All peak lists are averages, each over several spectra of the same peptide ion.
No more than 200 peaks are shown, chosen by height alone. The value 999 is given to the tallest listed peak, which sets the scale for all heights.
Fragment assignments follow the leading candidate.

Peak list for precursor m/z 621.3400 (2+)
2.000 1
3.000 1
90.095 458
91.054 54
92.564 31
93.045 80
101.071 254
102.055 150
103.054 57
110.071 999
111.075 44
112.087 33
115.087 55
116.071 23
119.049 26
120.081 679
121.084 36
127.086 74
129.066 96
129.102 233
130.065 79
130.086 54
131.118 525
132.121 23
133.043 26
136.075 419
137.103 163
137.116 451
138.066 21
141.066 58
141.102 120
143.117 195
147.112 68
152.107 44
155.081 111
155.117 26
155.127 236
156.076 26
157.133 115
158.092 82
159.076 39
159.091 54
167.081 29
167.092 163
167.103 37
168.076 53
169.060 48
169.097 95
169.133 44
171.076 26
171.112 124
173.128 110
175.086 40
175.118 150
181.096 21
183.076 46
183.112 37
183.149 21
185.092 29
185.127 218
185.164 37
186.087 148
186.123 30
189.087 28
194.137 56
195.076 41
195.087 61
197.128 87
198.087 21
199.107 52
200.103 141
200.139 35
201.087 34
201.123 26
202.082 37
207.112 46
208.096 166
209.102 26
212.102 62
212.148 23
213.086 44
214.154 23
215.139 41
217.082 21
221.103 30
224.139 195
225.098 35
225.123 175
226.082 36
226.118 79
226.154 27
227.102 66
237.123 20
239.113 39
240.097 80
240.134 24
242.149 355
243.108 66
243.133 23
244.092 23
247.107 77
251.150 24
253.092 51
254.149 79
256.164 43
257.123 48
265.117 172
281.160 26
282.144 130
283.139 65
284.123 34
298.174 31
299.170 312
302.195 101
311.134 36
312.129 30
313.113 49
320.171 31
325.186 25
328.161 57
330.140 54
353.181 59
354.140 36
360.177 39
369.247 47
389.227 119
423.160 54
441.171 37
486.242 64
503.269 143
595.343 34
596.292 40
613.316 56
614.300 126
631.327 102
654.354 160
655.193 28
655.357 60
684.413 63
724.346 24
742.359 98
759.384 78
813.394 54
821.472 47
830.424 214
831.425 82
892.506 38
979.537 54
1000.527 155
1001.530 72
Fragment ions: y1 +K(+8) 155.13, y2 +F 302.20, y3 +S 389.23, y4 +N 503.27, y5 +Q 631.33, y6 +Q 759.38, y7 +A 830.42, y9 +GI 1000.53, b2 +LQ 242.15, b3 +G 299.17, y1-H2O 137.12, y4-NH3 486.24, y5-H2O 613.32, y5-NH3 614.30, y6-NH3 742.36, y7-NH3 813.39, b2-H2O 224.14, b2-NH3 225.12, b3-H2O 281.16, b3-NH3 282.14, a2 214.15, int(QNS-H2O) 312.13, int(AQQ) 328.16, int(QNS) 330.14, imm Q 101.07, imm F 120.08, imm F M+1 121.08, y7 M+1 831.43, y9 M+1 1001.53
First choice: LQGIAQQNSFK(+8)
Match confidence: 99%
Modified residues: a heavy SILAC label on K11
Chemical formula: C48[13C]6H88N14[15N]2O17
Intensity explained: 32%
Stretches of unproven order: L1-Q2

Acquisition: Derived from Escherichia coli. Spectra were acquired by HCD fragmentation.